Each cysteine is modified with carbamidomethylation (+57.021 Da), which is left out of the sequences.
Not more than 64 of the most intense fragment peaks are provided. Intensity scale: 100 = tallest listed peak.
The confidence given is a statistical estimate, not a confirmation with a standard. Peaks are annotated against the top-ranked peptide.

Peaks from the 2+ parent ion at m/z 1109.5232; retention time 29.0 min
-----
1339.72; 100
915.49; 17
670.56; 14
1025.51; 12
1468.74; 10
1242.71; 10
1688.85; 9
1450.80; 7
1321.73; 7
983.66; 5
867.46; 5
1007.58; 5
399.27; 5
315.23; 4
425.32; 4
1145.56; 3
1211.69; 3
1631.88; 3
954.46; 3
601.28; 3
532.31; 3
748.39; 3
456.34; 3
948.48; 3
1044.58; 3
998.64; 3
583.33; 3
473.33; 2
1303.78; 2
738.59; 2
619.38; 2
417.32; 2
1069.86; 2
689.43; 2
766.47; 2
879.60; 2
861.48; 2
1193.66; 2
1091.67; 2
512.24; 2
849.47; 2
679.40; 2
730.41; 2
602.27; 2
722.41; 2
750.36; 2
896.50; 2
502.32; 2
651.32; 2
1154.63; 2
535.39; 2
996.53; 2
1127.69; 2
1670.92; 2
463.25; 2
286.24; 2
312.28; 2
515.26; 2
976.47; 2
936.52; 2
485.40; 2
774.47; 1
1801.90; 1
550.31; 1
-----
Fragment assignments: 315.23 = y3 | 399.27 = b4-H2O | 417.32 = b4 | 456.34 = y5-NH3 | 473.33 = y5 | 670.56 = y13++ | 689.43 = y7 | 861.48 = b8-H2O | 879.60 = b8 | 915.49 = y9 | 948.48 = a9 | 1044.58 = y10 | 1145.56 = y11 | 1242.71 = y12 | 1303.78 = b12 | 1321.73 = y13-H2O | 1339.72 = y13 | 1450.80 = y14-H2O | 1468.74 = y14 | 1631.88 = y15 | 1688.85 = y16
Possible sequences:
  ISESLGYEPPTEPESESAPAK (confident)
Mods: none
Formula: C96H148N22O38
Monoisotopic mass: 2217.0325 Da
Precursor error: -0.3 ppm
Cleavages seen: 12 of 20
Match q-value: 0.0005
Neutral mass: 2217.032 Da
Residues the ladder does not order: I1-S4, P13-E14, S15-E16, S17-A18, P19-K21

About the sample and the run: Recorded for this sample: run type: fraction series; organism: Candidatus Nanohaloarchaeum antarcticus with Halorubrum lacusprofundi (enrichment co-culture); material: cells (whole cell protein extract); extract: SDS-PAGE gel slice, in-gel trypsin digest; fraction: gel slice 175-315 kDa. The peptides come from proteins digested with trypsin. Measured on Orbitrap Fusion Lumos. The fragment scans are low resolution (about ±0.5 m/z).